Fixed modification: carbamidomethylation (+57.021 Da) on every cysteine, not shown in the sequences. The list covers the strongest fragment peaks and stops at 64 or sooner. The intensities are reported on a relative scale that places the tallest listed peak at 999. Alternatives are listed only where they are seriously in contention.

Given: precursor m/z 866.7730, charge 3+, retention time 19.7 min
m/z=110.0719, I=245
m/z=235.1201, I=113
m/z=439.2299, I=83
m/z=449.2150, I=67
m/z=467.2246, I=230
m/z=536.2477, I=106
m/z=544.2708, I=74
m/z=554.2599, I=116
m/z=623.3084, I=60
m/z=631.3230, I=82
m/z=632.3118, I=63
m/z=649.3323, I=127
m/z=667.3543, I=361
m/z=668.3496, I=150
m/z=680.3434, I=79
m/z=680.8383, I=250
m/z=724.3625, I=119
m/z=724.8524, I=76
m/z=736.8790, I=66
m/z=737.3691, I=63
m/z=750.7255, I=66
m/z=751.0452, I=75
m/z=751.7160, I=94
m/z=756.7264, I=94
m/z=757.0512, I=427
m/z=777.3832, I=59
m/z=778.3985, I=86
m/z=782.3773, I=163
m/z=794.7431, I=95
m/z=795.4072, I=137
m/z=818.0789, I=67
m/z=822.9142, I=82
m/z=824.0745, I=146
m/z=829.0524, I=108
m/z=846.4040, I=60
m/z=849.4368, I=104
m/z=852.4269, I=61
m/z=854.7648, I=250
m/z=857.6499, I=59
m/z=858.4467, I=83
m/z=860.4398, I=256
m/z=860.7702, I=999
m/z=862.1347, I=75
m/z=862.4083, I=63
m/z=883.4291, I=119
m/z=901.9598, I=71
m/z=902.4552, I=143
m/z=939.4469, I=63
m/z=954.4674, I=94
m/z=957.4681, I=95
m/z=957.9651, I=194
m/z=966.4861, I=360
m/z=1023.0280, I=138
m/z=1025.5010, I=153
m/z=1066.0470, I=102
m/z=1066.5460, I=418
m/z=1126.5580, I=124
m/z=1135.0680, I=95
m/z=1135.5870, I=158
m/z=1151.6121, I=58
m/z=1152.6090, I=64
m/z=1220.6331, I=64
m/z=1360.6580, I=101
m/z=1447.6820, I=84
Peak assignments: 782.3773 (y7), 883.4291 (y8 +T), 954.4674 (y9 +A), 1025.5010 (y10 +A), 1126.5580 (y11 +T), 632.3118 (y12++ +H), 1360.6580 (y13 +P), 680.8383 (y13++), 1447.6820 (y14 +S), 724.3625 (y14++), 902.4552 (y18++), 1023.0280 (y20++ +IQ), 1066.5460 (y21++ +S), 1135.0680 (y22++ +H), 757.0512 (y22+++), 794.7431 (y23+++ +I), 467.2246 (b4), 554.2599 (b5 +S), 667.3543 (b6 +I), 795.4072 (b7 +Q), 852.4269 (b8 +G), 939.4469 (b9 +S), 1151.6121 (b11 +IV), 668.3496 (b13++ +SP), 736.8790 (b14++ +H), 822.9142 (b16++ +TA), 858.4467 (b17++ +A), 966.4861 (b19++ +TN(+0.98)), 623.3084 (y12-H2O++), 449.2150 (b4-H2O), 536.2477 (b5-H2O), 649.3323 (b6-H2O), 777.3832 (b7-H2O), 1220.6331 (b12-H2O), 778.3985 (b15-H2O++), 849.4368 (b17-H2O++), 957.4681 (b19-H2O++), 957.9651 (b19-NH3++), 439.2299 (a4), 860.7702 (precursor-H2O+++), 235.1201 (int(PH)), 110.0719 (imm(H)), 1152.6090 (b11 isotope)
Suggested sequence: ESIHSIQGSIVSPHTAATN(+0.98)GGYSRK - high
PTMs: deamidation on N19 | Bond coverage: 17 of 24 | Taxon: Mus musculus | Precursor neutral mass: 2597.297 Da | Order taken from the database: E1-S2, I10-V11, G20-K25

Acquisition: The sample analysed here came from Mus musculus. Experimental condition: material: sperm; extract: acid-extracted protein, gel band of protamine 1 and 2. Digestion of the proteins employed trypsin. Mass spectrometer: Q Exactive.